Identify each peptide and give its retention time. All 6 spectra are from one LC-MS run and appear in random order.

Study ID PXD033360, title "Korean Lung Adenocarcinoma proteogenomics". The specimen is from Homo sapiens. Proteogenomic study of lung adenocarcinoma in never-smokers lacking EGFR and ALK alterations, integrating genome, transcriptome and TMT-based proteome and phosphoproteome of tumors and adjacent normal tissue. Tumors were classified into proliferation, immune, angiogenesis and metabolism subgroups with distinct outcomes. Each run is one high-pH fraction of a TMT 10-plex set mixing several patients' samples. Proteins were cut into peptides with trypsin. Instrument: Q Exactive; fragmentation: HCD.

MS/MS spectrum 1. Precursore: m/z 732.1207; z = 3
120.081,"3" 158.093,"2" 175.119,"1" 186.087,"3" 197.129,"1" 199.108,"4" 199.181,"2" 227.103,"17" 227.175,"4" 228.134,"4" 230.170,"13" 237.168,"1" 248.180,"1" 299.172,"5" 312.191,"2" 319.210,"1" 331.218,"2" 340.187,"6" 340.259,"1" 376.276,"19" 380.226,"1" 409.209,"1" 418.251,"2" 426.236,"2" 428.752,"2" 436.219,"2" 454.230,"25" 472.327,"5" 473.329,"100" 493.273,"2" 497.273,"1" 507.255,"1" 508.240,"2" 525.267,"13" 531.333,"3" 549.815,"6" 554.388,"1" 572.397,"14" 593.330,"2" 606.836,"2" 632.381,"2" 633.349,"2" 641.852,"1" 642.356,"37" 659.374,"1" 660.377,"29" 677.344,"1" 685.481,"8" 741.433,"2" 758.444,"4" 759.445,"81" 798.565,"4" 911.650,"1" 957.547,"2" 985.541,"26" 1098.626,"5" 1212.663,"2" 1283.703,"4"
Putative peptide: [+229.1629]-TSLEVPEINALLLVPK[+229.1629] (prob. 99%)
Peak annotations:
120.081,"3"(unknown) 158.093,"2"(internal NA-CO) 175.119,"1"(unknown) 186.087,"3"(internal NA) 197.129,"1"(internal VP) 199.108,"4"(internal PE-CO) 199.181,"2"(internal LL-CO) 227.103,"17"(internal PE) 227.175,"4"(internal LL) 228.134,"4"(internal IN) 230.170,"13"(intact tag) 237.168,"1"(y(2)²⁺) 248.180,"1"(unknown) 299.172,"5"(internal INA) 312.191,"2"(unknown) 319.210,"1"(unknown) 331.218,"2"(b(1)) 340.187,"6"(internal PEI) 340.259,"1"(internal LLL) 376.276,"19"(y(1)) 380.226,"1"(unknown) 409.209,"1"(unknown) 418.251,"2"(b(2)) 426.236,"2"(unknown) 428.752,"2"(unknown) 436.219,"2"(unknown) 454.230,"25"(internal PEIN) 472.327,"5"(unknown) 473.329,"100"(y(2)) 493.273,"2"(unknown) 497.273,"1"(unknown) 507.255,"1"(unknown) 508.240,"2"(unknown) 525.267,"13"(internal PEINA) 531.333,"3"(b(3)) 549.815,"6"(unknown) 554.388,"1"(y(3)-H2O) 572.397,"14"(y(3)) 593.330,"2"(unknown) 606.836,"2"(unknown) 632.381,"2"(a(4)) 633.349,"2"(unknown) 641.852,"1"(unknown) 642.356,"37"(unknown) 659.374,"1"(unknown) 660.377,"29"(b(4)) 677.344,"1"(unknown) 685.481,"8"(y(4)) 741.433,"2"(b(5)-H2O) 758.444,"4"(unknown) 759.445,"81"(b(5)) 798.565,"4"(y(5)) 911.650,"1"(y(6)) 957.547,"2"(a(7)) 985.541,"26"(b(7)) 1098.626,"5"(b(8)) 1212.663,"2"(b(9)) 1283.703,"4"(b(10))
Retention time: 172.2 min

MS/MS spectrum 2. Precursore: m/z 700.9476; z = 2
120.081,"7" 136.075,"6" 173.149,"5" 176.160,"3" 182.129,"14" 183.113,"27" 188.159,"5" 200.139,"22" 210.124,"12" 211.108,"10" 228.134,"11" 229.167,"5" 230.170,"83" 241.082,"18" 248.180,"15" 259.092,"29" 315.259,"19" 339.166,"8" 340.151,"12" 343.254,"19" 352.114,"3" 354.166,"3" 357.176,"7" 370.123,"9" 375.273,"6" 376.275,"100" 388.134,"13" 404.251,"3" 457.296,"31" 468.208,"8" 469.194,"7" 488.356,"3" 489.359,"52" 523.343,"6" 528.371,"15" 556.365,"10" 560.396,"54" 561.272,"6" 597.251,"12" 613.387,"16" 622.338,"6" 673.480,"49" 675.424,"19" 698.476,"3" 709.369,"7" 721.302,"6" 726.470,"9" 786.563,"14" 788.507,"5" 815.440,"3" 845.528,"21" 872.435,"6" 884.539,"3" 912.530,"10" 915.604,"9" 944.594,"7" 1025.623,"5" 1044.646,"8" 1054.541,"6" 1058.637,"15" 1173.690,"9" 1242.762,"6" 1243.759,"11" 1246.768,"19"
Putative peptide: [+229.1629]-INVGIGEIK[+229.1629] (prob. 99%)
Peak annotations:
120.081,"7"(unknown) 136.075,"6"(unknown) 173.149,"5"(unknown) 176.160,"3"(unknown) 182.129,"14"(unknown) 183.113,"27"(unknown) 188.159,"5"(unknown) 200.139,"22"(unknown) 210.124,"12"(unknown) 211.108,"10"(unknown) 228.134,"11"(internal GIG) 229.167,"5"(unknown) 230.170,"83"(intact tag) 241.082,"18"(unknown) 248.180,"15"(unknown) 259.092,"29"(unknown) 315.259,"19"(a(1)) 339.166,"8"(unknown) 340.151,"12"(unknown) 343.254,"19"(b(1)) 352.114,"3"(unknown) 354.166,"3"(unknown) 357.176,"7"(internal GIGE) 370.123,"9"(unknown) 375.273,"6"(unknown) 376.275,"100"(y(1)) 388.134,"13"(unknown) 404.251,"3"(unknown) 457.296,"31"(b(2)) 468.208,"8"(unknown) 469.194,"7"(unknown) 488.356,"3"(unknown) 489.359,"52"(y(2)) 523.343,"6"(unknown) 528.371,"15"(a(3)) 556.365,"10"(b(3)) 560.396,"54"(unknown) 561.272,"6"(unknown) 597.251,"12"(unknown) 613.387,"16"(b(4)) 622.338,"6"(unknown) 673.480,"49"(unknown) 675.424,"19"(y(4)) 698.476,"3"(a(5)) 709.369,"7"(unknown) 721.302,"6"(unknown) 726.470,"9"(b(5)) 786.563,"14"(unknown) 788.507,"5"(y(5)) 815.440,"3"(unknown) 845.528,"21"(y(6)) 872.435,"6"(unknown) 884.539,"3"(a(7)) 912.530,"10"(b(7)) 915.604,"9"(unknown) 944.594,"7"(y(7)) 1025.623,"5"(b(8)) 1044.646,"8"(unknown) 1054.541,"6"(unknown) 1058.637,"15"(y(8)) 1173.690,"9"(unknown) 1242.762,"6"(unknown) 1243.759,"11"(unknown) 1246.768,"19"(unknown)
Retention time: 144.4 min

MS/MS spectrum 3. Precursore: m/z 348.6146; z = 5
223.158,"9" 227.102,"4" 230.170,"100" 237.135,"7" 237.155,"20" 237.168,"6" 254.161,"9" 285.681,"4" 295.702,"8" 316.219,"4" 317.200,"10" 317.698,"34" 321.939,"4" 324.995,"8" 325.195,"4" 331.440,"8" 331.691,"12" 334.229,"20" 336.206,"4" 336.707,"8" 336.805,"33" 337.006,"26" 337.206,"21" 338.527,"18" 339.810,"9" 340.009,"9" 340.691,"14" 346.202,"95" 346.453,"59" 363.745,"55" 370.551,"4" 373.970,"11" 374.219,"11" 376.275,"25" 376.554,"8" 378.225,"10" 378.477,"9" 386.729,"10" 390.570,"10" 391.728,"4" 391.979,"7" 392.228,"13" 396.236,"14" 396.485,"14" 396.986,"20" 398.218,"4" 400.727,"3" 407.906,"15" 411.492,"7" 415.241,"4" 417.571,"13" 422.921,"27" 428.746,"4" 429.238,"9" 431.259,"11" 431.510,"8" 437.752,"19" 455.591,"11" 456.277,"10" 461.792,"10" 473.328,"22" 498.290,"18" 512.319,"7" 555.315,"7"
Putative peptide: [+229.1629]-SRPETGRPRPK[+229.1629] (prob. 99%)
Peak annotations:
223.158,"9"(unknown) 227.102,"4"(unknown) 230.170,"100"(intact tag) 237.135,"7"(unknown) 237.155,"20"(b(2)²⁺) 237.168,"6"(y(2)²⁺) 254.161,"9"(unknown) 285.681,"4"(b(3)²⁺) 295.702,"8"(unknown) 316.219,"4"(unknown) 317.200,"10"(b(1)) 317.698,"34"(unknown) 321.939,"4"(unknown) 324.995,"8"(unknown) 325.195,"4"(unknown) 331.440,"8"(unknown) 331.691,"12"(unknown) 334.229,"20"(unknown) 336.206,"4"(unknown) 336.707,"8"(unknown) 336.805,"33"(unknown) 337.006,"26"(unknown) 337.206,"21"(unknown) 338.527,"18"(b(7)³⁺) 339.810,"9"(unknown) 340.009,"9"(unknown) 340.691,"14"(unknown) 346.202,"95"(unknown) 346.453,"59"(unknown) 363.745,"55"(y(4)²⁺) 370.551,"4"(unknown) 373.970,"11"(unknown) 374.219,"11"(unknown) 376.275,"25"(y(1)) 376.554,"8"(unknown) 378.225,"10"(unknown) 378.477,"9"(unknown) 386.729,"10"(unknown) 390.570,"10"(y(8)³⁺) 391.728,"4"(unknown) 391.979,"7"(unknown) 392.228,"13"(unknown) 396.236,"14"(unknown) 396.485,"14"(unknown) 396.986,"20"(unknown) 398.218,"4"(unknown) 400.727,"3"(b(5)²⁺) 407.906,"15"(unknown) 411.492,"7"(unknown) 415.241,"4"(unknown) 417.571,"13"(unknown) 422.921,"27"(unknown) 428.746,"4"(unknown) 429.238,"9"(b(6)²⁺) 431.259,"11"(unknown) 431.510,"8"(unknown) 437.752,"19"(unknown) 455.591,"11"(unknown) 456.277,"10"(b(2)-NH3) 461.792,"10"(y(6)-NH3²⁺) 473.328,"22"(y(2)) 498.290,"18"(unknown) 512.319,"7"(y(7)-NH3²⁺) 555.315,"7"(unknown)
Retention time: 55.0 min

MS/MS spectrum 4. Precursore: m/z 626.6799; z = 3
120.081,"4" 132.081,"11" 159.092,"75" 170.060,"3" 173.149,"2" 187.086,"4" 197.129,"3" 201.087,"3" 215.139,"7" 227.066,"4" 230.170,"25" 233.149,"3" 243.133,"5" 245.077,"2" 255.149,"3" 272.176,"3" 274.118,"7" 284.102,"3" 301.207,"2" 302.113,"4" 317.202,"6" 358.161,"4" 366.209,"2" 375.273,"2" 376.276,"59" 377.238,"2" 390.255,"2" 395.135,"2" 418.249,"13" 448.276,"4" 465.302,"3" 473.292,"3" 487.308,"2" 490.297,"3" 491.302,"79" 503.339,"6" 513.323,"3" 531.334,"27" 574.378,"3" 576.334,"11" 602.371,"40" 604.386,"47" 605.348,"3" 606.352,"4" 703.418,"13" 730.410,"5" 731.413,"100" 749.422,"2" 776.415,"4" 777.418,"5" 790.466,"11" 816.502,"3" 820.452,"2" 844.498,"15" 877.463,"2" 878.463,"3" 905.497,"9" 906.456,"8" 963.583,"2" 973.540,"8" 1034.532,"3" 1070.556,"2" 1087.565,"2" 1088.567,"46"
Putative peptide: [+229.1629]-STLAEIEDWLDK[+229.1629] (prob. 99%)
Peak annotations:
120.081,"4"(unknown) 132.081,"11"(unknown) 159.092,"75"(immonium W) 170.060,"3"(unknown) 173.149,"2"(unknown) 187.086,"4"(unknown) 197.129,"3"(internal TL-H2O) 201.087,"3"(internal AE) 215.139,"7"(internal TL) 227.066,"4"(internal ED-H2O) 230.170,"25"(intact tag) 233.149,"3"(unknown) 243.133,"5"(internal EI) 245.077,"2"(internal ED) 255.149,"3"(unknown) 272.176,"3"(unknown) 274.118,"7"(internal DW-CO) 284.102,"3"(unknown) 301.207,"2"(unknown) 302.113,"4"(internal DW) 317.202,"6"(b(1)) 358.161,"4"(internal IED) 366.209,"2"(unknown) 375.273,"2"(unknown) 376.276,"59"(y(1)) 377.238,"2"(unknown) 390.255,"2"(a(2)) 395.135,"2"(unknown) 418.249,"13"(b(2)) 448.276,"4"(unknown) 465.302,"3"(unknown) 473.292,"3"(y(2)-H2O) 487.308,"2"(unknown) 490.297,"3"(unknown) 491.302,"79"(y(2)) 503.339,"6"(a(3)) 513.323,"3"(b(3)-H2O) 531.334,"27"(b(3)) 574.378,"3"(a(4)) 576.334,"11"(unknown) 602.371,"40"(b(4)) 604.386,"47"(y(3)) 605.348,"3"(unknown) 606.352,"4"(unknown) 703.418,"13"(a(5)) 730.410,"5"(unknown) 731.413,"100"(b(5)) 749.422,"2"(unknown) 776.415,"4"(unknown) 777.418,"5"(unknown) 790.466,"11"(y(4)) 816.502,"3"(a(6)) 820.452,"2"(unknown) 844.498,"15"(b(6)) 877.463,"2"(unknown) 878.463,"3"(unknown) 905.497,"9"(y(5)) 906.456,"8"(unknown) 963.583,"2"(unknown) 973.540,"8"(b(7)) 1034.532,"3"(y(6)) 1070.556,"2"(b(8)-H2O) 1087.565,"2"(unknown) 1088.567,"46"(b(8))
Retention time: 171.5 min

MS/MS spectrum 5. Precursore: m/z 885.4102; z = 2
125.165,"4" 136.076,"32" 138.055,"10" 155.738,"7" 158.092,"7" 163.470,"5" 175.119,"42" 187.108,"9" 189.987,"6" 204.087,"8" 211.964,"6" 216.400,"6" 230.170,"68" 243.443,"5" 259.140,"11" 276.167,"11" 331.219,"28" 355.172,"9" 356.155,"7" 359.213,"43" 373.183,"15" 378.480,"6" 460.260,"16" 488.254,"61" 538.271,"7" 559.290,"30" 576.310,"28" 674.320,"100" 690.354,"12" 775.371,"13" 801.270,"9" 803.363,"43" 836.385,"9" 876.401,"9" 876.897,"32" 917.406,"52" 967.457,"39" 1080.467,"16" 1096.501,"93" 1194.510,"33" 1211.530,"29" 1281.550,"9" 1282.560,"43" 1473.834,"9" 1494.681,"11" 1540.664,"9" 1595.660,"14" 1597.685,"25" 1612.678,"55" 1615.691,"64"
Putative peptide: [+229.1629]-EEADENYNSVNTR (prob. 99%)
Peak annotations:
125.165,"4"(unknown) 136.076,"32"(immonium Y) 138.055,"10"(unknown) 155.738,"7"(unknown) 158.092,"7"(y(1)-NH3) 163.470,"5"(unknown) 175.119,"42"(y(1)) 187.108,"9"(internal SV) 189.987,"6"(unknown) 204.087,"8"(unknown) 211.964,"6"(unknown) 216.400,"6"(unknown) 230.170,"68"(intact tag) 243.443,"5"(unknown) 259.140,"11"(y(2)-NH3) 276.167,"11"(y(2)) 331.219,"28"(a(1)) 355.172,"9"(unknown) 356.155,"7"(unknown) 359.213,"43"(b(1)) 373.183,"15"(y(3)-NH3) 378.480,"6"(unknown) 460.260,"16"(a(2)) 488.254,"61"(b(2)) 538.271,"7"(unknown) 559.290,"30"(b(3)) 576.310,"28"(y(5)) 674.320,"100"(b(4)) 690.354,"12"(y(6)) 775.371,"13"(a(5)) 801.270,"9"(unknown) 803.363,"43"(b(5)) 836.385,"9"(y(7)-NH3) 876.401,"9"(p-H2O²⁺) 876.897,"32"(p-NH3²⁺) 917.406,"52"(b(6)) 967.457,"39"(y(8)) 1080.467,"16"(b(7)) 1096.501,"93"(y(9)) 1194.510,"33"(b(8)) 1211.530,"29"(y(10)) 1281.550,"9"(b(9)) 1282.560,"43"(y(11)) 1473.834,"9"(unknown) 1494.681,"11"(unknown) 1540.664,"9"(unknown) 1595.660,"14"(unknown) 1597.685,"25"(unknown) 1612.678,"55"(unknown) 1615.691,"64"(unknown)
Retention time: 85.2 min

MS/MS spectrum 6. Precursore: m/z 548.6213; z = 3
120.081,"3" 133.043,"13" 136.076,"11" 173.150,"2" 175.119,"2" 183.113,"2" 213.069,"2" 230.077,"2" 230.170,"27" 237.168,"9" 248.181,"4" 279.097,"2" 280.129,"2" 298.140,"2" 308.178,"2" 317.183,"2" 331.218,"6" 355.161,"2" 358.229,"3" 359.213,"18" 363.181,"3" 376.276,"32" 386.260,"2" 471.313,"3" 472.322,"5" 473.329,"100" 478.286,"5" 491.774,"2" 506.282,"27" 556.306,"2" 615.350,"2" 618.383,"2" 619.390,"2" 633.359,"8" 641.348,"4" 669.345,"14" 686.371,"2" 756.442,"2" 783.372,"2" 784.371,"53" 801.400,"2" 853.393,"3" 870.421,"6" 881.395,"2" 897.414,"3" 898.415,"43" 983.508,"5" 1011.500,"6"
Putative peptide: [+229.1629]-EFYDNLC[+57.0215]PK[+229.1629] (prob. 99%)
Peak annotations:
120.081,"3"(immonium F) 133.043,"13"(immonium C(cam)) 136.076,"11"(immonium Y) 173.150,"2"(unknown) 175.119,"2"(unknown) 183.113,"2"(unknown) 213.069,"2"(unknown) 230.077,"2"(internal DN) 230.170,"27"(intact tag) 237.168,"9"(y(2)²⁺) 248.181,"4"(unknown) 279.097,"2"(internal YD) 280.129,"2"(unknown) 298.140,"2"(unknown) 308.178,"2"(unknown) 317.183,"2"(y(3)²⁺) 331.218,"6"(a(1)) 355.161,"2"(unknown) 358.229,"3"(unknown) 359.213,"18"(b(1)) 363.181,"3"(unknown) 376.276,"32"(y(1)) 386.260,"2"(unknown) 471.313,"3"(unknown) 472.322,"5"(unknown) 473.329,"100"(y(2)) 478.286,"5"(a(2)) 491.774,"2"(unknown) 506.282,"27"(b(2)) 556.306,"2"(unknown) 615.350,"2"(y(3)-H2O) 618.383,"2"(unknown) 619.390,"2"(unknown) 633.359,"8"(y(3)) 641.348,"4"(a(3)) 669.345,"14"(b(3)) 686.371,"2"(unknown) 756.442,"2"(unknown) 783.372,"2"(unknown) 784.371,"53"(b(4)) 801.400,"2"(unknown) 853.393,"3"(unknown) 870.421,"6"(a(5)) 881.395,"2"(b(5)-NH3) 897.414,"3"(unknown) 898.415,"43"(b(5)) 983.508,"5"(a(6)) 1011.500,"6"(b(6))
Retention time: 137.4 min